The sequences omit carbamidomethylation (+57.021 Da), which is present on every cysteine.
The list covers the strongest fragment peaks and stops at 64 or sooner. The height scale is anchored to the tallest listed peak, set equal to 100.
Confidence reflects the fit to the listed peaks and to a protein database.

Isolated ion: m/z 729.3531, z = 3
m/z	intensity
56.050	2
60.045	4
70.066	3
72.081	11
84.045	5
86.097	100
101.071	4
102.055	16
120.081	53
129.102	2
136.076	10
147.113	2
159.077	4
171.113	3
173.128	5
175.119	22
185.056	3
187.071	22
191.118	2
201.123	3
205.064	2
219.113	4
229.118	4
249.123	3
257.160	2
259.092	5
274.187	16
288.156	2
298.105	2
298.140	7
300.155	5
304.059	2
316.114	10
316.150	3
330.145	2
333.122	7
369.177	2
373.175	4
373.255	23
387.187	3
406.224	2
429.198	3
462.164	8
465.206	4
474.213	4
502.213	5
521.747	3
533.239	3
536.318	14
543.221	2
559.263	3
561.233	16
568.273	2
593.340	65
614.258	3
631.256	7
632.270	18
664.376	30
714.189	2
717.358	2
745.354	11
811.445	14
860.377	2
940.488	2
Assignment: M[+15.9949]GQEVAIDSLGEEFAGYVVR
Probability correct: 0.99
Formula: C95H148N24O33S | Calculated monoisotopic mass: 2185.0361 Da | Precursor error: +0.6 ppm | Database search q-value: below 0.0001 | Source protein: 40S ribosomal protein S6 (CNAG_01152, J9VL75) | Neutral mass: 2185.037 Da
Assignments: immonium S 60.045 | immonium V 72.081 | immonium E-H2O 84.045 | immonium L/I 86.097 | immonium Q 101.071 | immonium E 102.055 | immonium F 120.081 | immonium Y 136.076 | internal-GE-CO 159.077 | internal-VA 171.113 | internal-SL-CO 173.128 | y1 175.119 | internal-GE 187.071 | internal-FA-CO 191.118 | internal-SL 201.123 | b2 205.064 | internal-FA 219.113 | internal-EV 229.118 | y2-NH3 257.160 | internal-EE 259.092 | y2 274.187 | internal-GEE-H2O 298.105 | internal-IDS-H2O 298.140 | internal-EVA 300.155 | internal-GEE 316.114 | internal-IDS 316.150 | b3 333.122 | y3 373.255 | internal-AIDS 387.187 | y7++ 406.224 | internal-LGEE 429.198 | b4 462.164 | a5 533.239 | y4 536.318 | b5-H2O 543.221 | b5 561.233 | b6-CH4SO 568.273 | y5 593.340 | b6-H2O 614.258 | b6 632.270 | y6 664.376 | a7 717.358 | b7 745.354 | y7 811.445 | b8 860.377 | y8 940.488

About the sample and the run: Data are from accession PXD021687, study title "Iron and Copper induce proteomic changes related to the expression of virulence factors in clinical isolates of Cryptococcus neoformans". Sample origin: Cryptococcus neoformans VNI. Experimental condition: strain: clinical isolate 2807 (VNI); material: cytoplasmic protein extract of yeast cells; medium: minimal medium. For digestion, trypsin was used. The data come from Q Exactive HF.